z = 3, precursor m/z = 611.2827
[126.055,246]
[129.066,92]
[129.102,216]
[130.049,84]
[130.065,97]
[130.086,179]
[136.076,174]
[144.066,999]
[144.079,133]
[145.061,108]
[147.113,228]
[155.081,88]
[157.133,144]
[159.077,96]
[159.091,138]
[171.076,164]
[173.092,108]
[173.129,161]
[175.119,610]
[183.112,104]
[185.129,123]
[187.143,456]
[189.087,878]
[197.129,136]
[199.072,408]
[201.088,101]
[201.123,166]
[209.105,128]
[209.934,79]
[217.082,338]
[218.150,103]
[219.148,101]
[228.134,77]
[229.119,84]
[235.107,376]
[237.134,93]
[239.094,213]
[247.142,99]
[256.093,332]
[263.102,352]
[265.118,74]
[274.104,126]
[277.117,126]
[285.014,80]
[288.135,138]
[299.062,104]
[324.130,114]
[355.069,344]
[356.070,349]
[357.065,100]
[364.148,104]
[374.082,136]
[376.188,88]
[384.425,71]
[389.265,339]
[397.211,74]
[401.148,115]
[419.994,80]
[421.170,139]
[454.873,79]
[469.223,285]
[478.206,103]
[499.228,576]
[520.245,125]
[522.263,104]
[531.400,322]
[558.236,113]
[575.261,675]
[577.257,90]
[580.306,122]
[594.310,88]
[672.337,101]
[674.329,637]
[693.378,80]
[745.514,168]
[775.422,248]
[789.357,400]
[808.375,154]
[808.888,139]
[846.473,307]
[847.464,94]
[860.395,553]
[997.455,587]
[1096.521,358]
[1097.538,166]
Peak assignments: y1 +R = 175.12; y4 +GMD = 478.21; y5 +P = 575.26; y5(2+) = 288.14; y6 +V = 674.33; y7 +D = 789.36; y8 +A = 860.40; y9 +H = 997.46; y9(2+) = 499.23; y10 +V = 1096.52; y15(2+) = 808.38; b2 +DT = 217.08; b3 +G = 274.10; y5-NH3 = 558.24; b2-H2O = 199.07; b3-H2O = 256.09; a2 = 189.09; internal HAD = 324.13; internal SEF = 364.15; internal EFV = 376.19; internal PGMD = 401.15; internal GSEF = 421.17
Best match: DTGSEFVVHADVPGMDR
Confidence: confident
Matched intensity: 41%
Cleavages seen: 10 of 16
Source protein: Heat shock protein 28 (BN1205_033900, B9PSE4)
Neutral mass: 1830.826 Da
Order not fixed by the main ion series: D1-T2, S4-V7, G14-D16

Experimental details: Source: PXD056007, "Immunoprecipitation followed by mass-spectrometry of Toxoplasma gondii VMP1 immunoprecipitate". The sample under study is from Toxoplasma gondii RH. Conditions of this sample: strain: RH TIR1; material: tachyzoites grown in human foreskin fibroblasts; genotype: parental (RHTIR1); treatment: no auxin (IAA); time: 48 h post-infection; extract: anti-HA immunoprecipitate. Enzymatic digestion was performed using trypsin. Fragmentation: HCD; instrument: Q Exactive HF.